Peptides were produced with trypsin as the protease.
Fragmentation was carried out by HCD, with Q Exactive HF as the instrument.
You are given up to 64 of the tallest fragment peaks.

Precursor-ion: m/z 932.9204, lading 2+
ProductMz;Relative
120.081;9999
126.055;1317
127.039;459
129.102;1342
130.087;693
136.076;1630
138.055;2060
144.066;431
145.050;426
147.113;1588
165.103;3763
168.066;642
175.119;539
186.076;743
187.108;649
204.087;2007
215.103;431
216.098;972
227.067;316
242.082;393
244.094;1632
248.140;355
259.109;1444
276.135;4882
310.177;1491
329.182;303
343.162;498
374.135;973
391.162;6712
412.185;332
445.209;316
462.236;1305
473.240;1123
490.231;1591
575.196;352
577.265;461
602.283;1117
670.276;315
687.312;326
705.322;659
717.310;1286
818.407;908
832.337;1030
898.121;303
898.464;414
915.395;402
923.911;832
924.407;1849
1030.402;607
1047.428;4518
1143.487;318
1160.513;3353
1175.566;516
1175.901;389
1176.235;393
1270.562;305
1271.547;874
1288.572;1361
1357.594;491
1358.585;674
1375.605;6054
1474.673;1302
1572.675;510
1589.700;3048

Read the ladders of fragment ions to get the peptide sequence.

The precursor, m/z 932.9204 with charge state 2+, has neutral mass 1863.826 Da.

y ladder as read from the C-terminus, with water plus a proton (19.018) as the base:
y1 147.113: +128.095 = K
y2 310.177: +163.064 = Y
y3 473.240: +163.063 = Y
y4 602.283: +129.043 = E
y5 717.310: +115.027 = D
y6 832.337: +115.027 = D
y8 1047.428: +215.091 = perhaps N + T, or Q + S (order unknown)
y9 1160.513: +113.085 = L/I
y10 1288.572: +128.059 = Q
y11 1375.605: +87.033 = S
y12 1474.673: +99.068 = V
y13 1589.700: +115.027 = D
End of the y ladder to MH+: 275.13 = perhaps F + Q, or K + M(+15.99) (order unknown)

b ions read from the N-terminal end; the starting point is a proton (1.007):
b2 276.135: +275.128 = perhaps F + Q, or K + M(+15.99) (order unknown)
b3 391.162: +115.027 = D
b4 490.231: +99.069 = V
b5 577.265: +87.034 = S
b6 705.322: +128.057 = Q
b7 818.407: +113.085 = L/I

What the steps support is [275.128]DVSQL[215.091]DDEYYK; they leave the rest open. Read L as L or I.

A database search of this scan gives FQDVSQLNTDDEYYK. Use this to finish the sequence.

FQ weighs 275.127, for the gap of 275.128.
NT weighs 215.091, for the gap of 215.091.
The peptide's calculated mass is 1863.816 Da.

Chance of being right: 99%
Interpreted peaks:
- 147.113: y1
- 310.177: y2
- 473.240: y3
- 602.283: y4
- 717.310: y5
- 832.337: y6
- 1047.428: y8
- 1160.513: y9
- 1288.572: y10
- 1375.605: y11
- 1474.673: y12
- 1589.700: y13
- 276.135: b2
- 391.162: b3
- 490.231: b4
- 577.265: b5
- 705.322: b6
- 818.407: b7
- 129.102: y1-H2O
- 130.087: y1-NH3
- 1030.402: y8-NH3
- 1143.487: y9-NH3
- 1270.562: y10-H2O
- 1271.547: y10-NH3
- 1357.594: y11-H2O
- 1358.585: y11-NH3
- 1572.675: y13-NH3
- 259.109: b2-NH3
- 374.135: b3-NH3
- 687.312: b6-H2O
- 248.140: a2
- 462.236: a4
- 923.911: prec-H2O^2
- 924.407: prec-NH3^2
- 187.108: internal-VS
- 215.103: internal-DV
- 216.098: internal-SQ
- 244.094: internal-QD
- 329.182: internal-SQL
- 343.162: internal-QDV
- 120.081: immonium F
- 136.076: immonium Y